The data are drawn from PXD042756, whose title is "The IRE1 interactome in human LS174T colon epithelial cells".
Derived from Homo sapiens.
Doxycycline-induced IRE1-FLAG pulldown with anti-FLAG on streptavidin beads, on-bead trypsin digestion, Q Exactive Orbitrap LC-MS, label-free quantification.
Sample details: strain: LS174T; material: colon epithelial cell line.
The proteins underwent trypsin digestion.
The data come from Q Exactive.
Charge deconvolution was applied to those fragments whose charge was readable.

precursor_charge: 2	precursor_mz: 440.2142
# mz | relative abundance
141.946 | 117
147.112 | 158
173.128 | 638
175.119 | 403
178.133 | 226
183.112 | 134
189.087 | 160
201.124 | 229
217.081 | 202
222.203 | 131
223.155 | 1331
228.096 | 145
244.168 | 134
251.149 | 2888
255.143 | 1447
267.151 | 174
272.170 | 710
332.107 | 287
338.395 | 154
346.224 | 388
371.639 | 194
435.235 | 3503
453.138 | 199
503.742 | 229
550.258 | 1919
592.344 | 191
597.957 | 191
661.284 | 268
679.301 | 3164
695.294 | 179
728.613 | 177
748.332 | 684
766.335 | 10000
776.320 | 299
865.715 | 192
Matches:
#1 ISEDYPR 99%
Precursor error: +0.5 ppm
Intensity explained: 76%
Backbone bonds with an ion: 6 of 6
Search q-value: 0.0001
Source protein: Desmoglein-2 (DSG2, Q14126)
Location: 472-478
Protein's organism: Homo sapiens
Precursor neutral mass: 878.414 Da
Annotated peaks:
y(1) 175.12
y(2) 272.17
y(3) 435.24
y(4) 550.26
y(5) 679.30
y(6) 766.34
b(2) 201.12
y(2)-NH3 255.14
y(5)-H2O 661.28
y(6)-H2O 748.33
b(2)-H2O 183.11
a(2) 173.13
int SE-CO 189.09
int SE 217.08
int SED 332.11